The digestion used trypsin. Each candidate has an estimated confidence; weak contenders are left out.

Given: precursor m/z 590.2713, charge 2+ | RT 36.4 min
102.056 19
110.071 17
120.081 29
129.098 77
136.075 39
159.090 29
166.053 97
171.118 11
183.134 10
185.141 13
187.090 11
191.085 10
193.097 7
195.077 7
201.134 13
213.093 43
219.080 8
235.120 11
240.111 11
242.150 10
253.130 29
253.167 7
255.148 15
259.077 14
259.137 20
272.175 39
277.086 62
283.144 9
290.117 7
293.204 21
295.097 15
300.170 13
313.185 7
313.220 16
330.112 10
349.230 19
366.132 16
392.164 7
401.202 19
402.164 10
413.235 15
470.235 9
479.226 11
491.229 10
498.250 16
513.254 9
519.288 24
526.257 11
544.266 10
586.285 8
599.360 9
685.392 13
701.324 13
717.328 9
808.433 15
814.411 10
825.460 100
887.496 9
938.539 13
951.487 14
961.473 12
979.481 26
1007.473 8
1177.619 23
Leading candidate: WLSGEQLAEM[+15.9949], probability 0.99
PTMs: oxidation on M10
Formula: C51H78N12O18S
Theoretical neutral mass: 1178.5278 Da
Cleavages seen: 5 of 9
Neutral mass: 1178.528 Da
Cleavage: one end was not made by the enzyme
Stretches of unproven order: W1-L2, S3-Q6
Matched peaks: 166.053 (y1); 295.097 (y2); 366.132 (y3); 479.226 (y4); 300.170 (b2); 701.324 (b6); 814.411 (b7); 277.086 (y2-H2O); 272.175 (a2); 313.185 (internal QLA); 402.164 (internal SGEQ); 102.056 (imm E); 159.090 (imm W)